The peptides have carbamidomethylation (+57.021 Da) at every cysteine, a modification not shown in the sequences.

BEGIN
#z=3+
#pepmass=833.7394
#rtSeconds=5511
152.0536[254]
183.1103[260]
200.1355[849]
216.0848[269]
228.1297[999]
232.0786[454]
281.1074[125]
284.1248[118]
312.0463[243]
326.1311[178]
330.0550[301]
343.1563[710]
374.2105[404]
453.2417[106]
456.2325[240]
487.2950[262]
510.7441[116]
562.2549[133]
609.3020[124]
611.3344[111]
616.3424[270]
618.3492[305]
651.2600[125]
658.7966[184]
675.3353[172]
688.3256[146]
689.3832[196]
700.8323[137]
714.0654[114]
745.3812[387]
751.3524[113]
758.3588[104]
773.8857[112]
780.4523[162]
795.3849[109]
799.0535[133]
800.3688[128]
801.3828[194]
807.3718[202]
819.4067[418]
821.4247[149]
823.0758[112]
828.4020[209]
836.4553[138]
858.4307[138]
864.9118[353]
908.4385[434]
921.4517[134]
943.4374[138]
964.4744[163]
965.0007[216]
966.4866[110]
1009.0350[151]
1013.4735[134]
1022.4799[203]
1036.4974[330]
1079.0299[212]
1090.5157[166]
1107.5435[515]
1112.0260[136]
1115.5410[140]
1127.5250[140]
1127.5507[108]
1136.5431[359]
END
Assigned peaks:
228.1297: b2
200.1355: a2
343.1563: b3
1107.5435: y9
908.4385: y7
374.2105: y3
745.3812: y6
1136.5431: y19 2+
1036.4974: y8
616.3424: y5
487.2950: y4
1079.0299: y18 2+
1022.4799: y17 2+
326.1311: b3-NH3
1090.5157: y9-NH3
688.3256: b12-NH3 2+
1013.4735: y17-H2O 2+
800.3688: y13-NH3 2+
609.3020: y10-H2O 2+
751.3524: y12 2+
1127.5507: y19-H2O 2+
Proposed sequence: NLDLNSIIDEVKAQYEEIAQR + a potassium ion in place of a proton (+37.956 Da) (site open) (90%)
Neutral mass: 2498.196 Da

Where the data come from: The protease used was trypsin. Instrument for these spectra: impact II.